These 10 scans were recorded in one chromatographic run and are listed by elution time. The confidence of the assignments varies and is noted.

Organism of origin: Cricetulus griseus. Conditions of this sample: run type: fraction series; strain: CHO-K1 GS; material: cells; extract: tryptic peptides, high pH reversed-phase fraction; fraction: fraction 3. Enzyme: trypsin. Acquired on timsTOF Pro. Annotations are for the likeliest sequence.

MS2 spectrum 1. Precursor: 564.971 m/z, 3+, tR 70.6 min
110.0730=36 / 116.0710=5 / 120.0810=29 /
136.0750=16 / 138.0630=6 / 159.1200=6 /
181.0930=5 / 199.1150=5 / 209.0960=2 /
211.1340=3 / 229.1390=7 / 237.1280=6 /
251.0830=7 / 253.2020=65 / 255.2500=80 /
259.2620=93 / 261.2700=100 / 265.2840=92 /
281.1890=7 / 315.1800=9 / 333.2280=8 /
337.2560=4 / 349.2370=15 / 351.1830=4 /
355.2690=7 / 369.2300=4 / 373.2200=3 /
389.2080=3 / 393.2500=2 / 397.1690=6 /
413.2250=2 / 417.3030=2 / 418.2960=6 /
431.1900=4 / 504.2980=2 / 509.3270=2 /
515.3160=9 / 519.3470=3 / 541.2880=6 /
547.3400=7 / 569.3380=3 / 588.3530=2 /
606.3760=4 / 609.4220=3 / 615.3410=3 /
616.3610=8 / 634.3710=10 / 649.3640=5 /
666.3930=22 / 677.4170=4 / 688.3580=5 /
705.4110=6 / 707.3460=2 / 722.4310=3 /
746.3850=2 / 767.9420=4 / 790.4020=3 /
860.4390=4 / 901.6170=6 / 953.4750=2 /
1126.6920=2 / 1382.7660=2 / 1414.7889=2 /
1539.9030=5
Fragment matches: immonium H 110.07, immonium F 120.08, y3 413.23, b1 418.30, a2 519.35, y4 541.29, b2 547.34, a3 606.38, b3-H2O 616.36, b3 634.37, a4 677.42, y5 688.36, b4 705.41, y7 860.44
Putative peptide: (+304.21)-LESAQATFQTHR [firm]
Theoretical neutral mass: 1691.8916 Da | Protein match: ADP-ribosylation factor interacting protein 2 (Arfip2, G3IDF4)

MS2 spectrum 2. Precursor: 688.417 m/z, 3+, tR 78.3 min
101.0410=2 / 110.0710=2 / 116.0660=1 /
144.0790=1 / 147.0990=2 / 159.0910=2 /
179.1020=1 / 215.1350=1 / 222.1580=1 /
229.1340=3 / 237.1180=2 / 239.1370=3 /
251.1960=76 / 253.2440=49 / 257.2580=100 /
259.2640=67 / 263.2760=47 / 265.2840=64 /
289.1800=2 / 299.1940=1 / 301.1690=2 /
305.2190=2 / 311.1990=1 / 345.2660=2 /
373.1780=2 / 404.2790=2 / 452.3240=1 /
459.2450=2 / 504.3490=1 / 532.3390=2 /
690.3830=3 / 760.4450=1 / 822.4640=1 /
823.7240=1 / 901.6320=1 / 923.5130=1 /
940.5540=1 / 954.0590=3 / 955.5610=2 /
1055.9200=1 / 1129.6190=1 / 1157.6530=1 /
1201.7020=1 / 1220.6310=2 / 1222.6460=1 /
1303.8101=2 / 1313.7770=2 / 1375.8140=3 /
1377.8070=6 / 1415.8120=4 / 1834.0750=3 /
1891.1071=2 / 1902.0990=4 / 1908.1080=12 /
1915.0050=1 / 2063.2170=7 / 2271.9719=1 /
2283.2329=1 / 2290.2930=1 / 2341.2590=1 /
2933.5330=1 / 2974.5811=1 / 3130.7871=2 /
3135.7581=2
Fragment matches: b1 404.28, a2 504.35, b2 532.34, b4 760.45, b5 923.51, y6 1303.81, y7-NH3 1415.81, precursor 2063.22
Putative peptide: (+304.21)-VQVEYK(+304.21)GEAK(+304.21) [good]
Theoretical neutral mass: 2062.2244 Da

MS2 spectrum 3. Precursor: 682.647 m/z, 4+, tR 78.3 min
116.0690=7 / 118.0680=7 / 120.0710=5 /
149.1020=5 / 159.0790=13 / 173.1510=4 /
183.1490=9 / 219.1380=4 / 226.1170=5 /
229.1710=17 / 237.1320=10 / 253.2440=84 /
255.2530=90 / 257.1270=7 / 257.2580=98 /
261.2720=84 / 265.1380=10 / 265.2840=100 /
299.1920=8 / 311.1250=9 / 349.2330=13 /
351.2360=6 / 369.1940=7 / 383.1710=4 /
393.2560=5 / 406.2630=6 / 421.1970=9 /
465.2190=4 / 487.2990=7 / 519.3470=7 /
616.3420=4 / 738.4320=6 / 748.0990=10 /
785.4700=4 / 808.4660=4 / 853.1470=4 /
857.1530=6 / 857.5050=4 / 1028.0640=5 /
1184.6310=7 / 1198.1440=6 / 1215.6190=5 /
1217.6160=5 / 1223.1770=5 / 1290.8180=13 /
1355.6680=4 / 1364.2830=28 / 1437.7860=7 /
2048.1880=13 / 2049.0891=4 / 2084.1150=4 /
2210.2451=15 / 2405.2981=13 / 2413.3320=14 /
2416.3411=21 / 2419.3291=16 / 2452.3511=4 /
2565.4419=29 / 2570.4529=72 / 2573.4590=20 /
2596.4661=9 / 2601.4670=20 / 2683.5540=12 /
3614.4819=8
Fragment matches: b1 406.26, y4 487.30, b2 519.35, y5 616.34, b15+++ 785.47, y10 1184.63, b6 1290.82, y12 1437.79
Putative peptide: (+304.21)-TLPQNK(+304.21)PRPLTQEEIAQR [good]
Theoretical neutral mass: 2726.5688 Da

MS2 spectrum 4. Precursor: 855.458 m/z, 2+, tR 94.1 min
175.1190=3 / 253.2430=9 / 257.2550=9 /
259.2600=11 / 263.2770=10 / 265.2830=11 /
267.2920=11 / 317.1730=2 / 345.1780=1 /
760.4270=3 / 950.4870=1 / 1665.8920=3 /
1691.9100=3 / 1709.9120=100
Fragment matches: y1 175.12, y7 760.43, b6 950.49, precursor 1709.91
Putative peptide: (+304.21)-TWTAADTAAQITR [tentative]

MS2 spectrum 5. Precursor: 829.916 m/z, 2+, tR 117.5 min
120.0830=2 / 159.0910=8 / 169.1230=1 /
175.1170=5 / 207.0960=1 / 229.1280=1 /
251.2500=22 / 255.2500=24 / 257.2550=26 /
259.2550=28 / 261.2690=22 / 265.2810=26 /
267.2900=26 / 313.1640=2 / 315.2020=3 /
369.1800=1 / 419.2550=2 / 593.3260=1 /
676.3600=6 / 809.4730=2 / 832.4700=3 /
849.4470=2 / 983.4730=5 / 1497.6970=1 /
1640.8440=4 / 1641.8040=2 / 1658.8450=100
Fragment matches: immonium F 120.08, immonium W 159.09, y1 175.12, b1 419.26, b3 593.33, y5 676.36, b6 983.47
Putative peptide: (+304.21)-NSSQFDWALMR [good]
Theoretical neutral mass: 1657.8207 Da | Protein match: Leucine-rich PPR motif-containing protein, mitochondrial (Lrpprc, G3GV47)

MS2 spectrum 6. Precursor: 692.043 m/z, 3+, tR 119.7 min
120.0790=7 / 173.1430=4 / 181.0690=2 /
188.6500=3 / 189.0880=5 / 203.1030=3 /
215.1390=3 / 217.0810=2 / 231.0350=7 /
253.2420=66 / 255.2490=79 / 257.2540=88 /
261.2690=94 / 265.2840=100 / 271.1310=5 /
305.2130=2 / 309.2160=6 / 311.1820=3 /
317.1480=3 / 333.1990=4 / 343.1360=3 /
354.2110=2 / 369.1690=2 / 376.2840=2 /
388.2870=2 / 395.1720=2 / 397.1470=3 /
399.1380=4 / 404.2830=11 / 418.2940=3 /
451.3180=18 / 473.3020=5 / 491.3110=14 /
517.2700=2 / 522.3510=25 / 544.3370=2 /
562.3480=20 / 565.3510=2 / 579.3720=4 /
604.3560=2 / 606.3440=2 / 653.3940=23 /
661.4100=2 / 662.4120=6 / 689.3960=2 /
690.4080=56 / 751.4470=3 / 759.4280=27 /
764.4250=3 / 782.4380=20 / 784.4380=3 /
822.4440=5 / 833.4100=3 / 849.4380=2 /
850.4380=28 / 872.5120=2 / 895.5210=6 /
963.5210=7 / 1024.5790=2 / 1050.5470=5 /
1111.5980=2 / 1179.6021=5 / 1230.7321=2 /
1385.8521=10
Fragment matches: tag ion 305.21, a1 376.28, b1 404.28, y1 451.32, b2-H2O 473.30, b2 491.31, y2 522.35, b3-H2O 544.34, b3 562.35, y3 653.39, a4 662.41, b4 690.41, y4-H2O 764.43, y4 782.44, a5 822.44, b5-NH3 833.41, b5 850.44, y5 895.52, b6 963.52, y6 1024.58, b7 1050.55, y7 1111.60, b8 1179.60
Putative peptide: (+304.21)-VSAQC(+57.02)LSEIEMAK(+304.21) [firm]
Theoretical neutral mass: 2073.1095 Da

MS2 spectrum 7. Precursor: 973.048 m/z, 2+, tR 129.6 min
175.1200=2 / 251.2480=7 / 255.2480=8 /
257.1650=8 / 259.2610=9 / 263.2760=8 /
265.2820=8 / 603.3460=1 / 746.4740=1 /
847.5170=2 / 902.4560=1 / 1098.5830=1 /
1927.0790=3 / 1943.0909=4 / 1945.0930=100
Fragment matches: y1 175.12, y5 603.35, b4 746.47, b5 847.52, y8 902.46, y10 1098.58, precursor 1945.09
Putative peptide: (+304.21)-LSLQTPVPSDIDISR [good]
Theoretical neutral mass: 1944.0852 Da

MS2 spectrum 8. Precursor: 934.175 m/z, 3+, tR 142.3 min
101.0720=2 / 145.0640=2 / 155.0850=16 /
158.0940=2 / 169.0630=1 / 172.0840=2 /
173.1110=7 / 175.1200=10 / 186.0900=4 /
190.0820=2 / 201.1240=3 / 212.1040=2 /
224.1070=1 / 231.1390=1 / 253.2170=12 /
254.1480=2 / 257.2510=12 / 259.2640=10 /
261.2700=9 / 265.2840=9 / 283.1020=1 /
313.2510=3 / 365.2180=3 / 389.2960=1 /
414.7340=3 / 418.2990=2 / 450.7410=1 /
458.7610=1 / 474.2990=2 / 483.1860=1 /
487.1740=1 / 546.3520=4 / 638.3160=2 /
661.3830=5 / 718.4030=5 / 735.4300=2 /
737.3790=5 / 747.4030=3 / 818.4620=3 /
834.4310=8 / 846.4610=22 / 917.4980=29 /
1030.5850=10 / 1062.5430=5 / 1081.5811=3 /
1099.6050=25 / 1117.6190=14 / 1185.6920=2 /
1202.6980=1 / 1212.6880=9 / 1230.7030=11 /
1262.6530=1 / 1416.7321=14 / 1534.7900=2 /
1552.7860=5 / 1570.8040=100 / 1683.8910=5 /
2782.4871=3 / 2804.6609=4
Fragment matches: immonium Q 101.07, y1-NH3 158.09, y1 175.12, internal-LS 201.12, internal-GPG 212.10, internal-IPGP 365.22, b1 418.30, y4 474.30, b2 546.35, b3 661.38, b4 718.40, y15++ 737.38, y7 747.40, y8 834.43, b5 846.46, b6 917.50, b7 1030.59, y10 1062.54, b8-H2O 1099.61, b8 1117.62, a9 1202.70, b9-H2O 1212.69, b9 1230.70, y12 1262.65, y14 1416.73, y16-H2O 1552.79, y16 1570.80, y17 1683.89
Putative peptide: (+304.21)-LQDGQALSIPGPGSLEVSGTDSIVR [firm]
Theoretical neutral mass: 2799.4939 Da | Protein match: Monofunctional C1-tetrahydrofolate synthase, mitochondrial (Mthfd1l, G3GU10)

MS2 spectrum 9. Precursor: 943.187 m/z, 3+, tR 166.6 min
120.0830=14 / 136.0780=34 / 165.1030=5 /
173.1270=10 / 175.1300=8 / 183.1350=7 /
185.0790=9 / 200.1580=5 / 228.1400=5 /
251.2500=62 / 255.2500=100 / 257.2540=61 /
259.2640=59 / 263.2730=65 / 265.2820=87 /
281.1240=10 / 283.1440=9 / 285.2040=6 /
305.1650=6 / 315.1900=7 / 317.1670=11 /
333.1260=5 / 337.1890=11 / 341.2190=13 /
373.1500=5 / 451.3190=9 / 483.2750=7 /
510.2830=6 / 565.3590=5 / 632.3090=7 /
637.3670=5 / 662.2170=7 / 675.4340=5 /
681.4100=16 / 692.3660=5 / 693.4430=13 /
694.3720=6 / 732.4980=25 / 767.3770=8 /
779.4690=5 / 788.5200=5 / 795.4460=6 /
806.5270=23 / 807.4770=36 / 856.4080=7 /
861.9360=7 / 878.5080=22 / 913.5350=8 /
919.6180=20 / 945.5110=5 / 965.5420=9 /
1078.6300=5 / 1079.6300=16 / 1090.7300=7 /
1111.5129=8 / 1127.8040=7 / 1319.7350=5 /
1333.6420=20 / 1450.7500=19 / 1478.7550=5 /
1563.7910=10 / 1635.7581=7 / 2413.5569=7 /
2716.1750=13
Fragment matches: immonium F 120.08, b3 637.37, y3-H2O 675.43, y11++ 681.41, y3 693.44, b4 694.37, y4-H2O 788.52, y4 806.53, b5 807.48, b6 878.51, y5 919.62, b7 965.54, b8 1078.63
Putative peptide: (+304.21)-GQFGLASIC(+57.02)NGGGGASAVLIEK(+304.21)L [good]
Theoretical neutral mass: 2826.5559 Da

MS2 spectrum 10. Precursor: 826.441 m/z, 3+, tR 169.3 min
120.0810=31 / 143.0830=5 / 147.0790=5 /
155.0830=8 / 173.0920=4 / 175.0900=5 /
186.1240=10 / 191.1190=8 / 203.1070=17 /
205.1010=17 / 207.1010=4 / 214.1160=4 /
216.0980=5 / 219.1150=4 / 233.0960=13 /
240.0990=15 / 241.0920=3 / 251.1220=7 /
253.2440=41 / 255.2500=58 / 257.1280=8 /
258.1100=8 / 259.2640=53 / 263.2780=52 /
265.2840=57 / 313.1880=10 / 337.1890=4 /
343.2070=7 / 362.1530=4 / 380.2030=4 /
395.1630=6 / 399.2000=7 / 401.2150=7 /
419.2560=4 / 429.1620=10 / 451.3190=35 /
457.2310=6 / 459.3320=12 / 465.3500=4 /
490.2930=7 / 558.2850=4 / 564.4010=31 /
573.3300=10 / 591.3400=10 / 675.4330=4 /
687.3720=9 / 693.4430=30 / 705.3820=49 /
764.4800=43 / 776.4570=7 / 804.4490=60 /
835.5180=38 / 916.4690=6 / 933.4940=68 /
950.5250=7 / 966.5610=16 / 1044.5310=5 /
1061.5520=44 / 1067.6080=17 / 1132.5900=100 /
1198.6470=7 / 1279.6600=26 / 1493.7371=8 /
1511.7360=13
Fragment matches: immonium F 120.08, internal-AT 173.09, internal-NV-CO 186.12, internal-MT-CO 205.10, internal-NV 214.12, internal-TN 216.10, internal-MT 233.10, internal-EQ-H2O 240.10, internal-EQ 258.11, b1 419.26, y1 451.32, b2 490.29, y2 564.40, b3-H2O 573.33, b3 591.34, y3-H2O 675.43, b4-H2O 687.37, y3 693.44, b4 705.38, y4 764.48, a5 776.46, b5 804.45, y5 835.52, b6-NH3 916.47, b6 933.49, y6 966.56, b7-NH3 1044.53, b7 1061.55, y7 1067.61, b8 1132.59, y8 1198.65, b9 1279.66, b11-H2O 1493.74, b11 1511.74
Putative peptide: (+304.21)-NATNVEQAFMTMAAEIK(+304.21) [firm]
Theoretical neutral mass: 2476.2951 Da | Protein match: small monomeric GTPase (Rab1b, G3I2E9)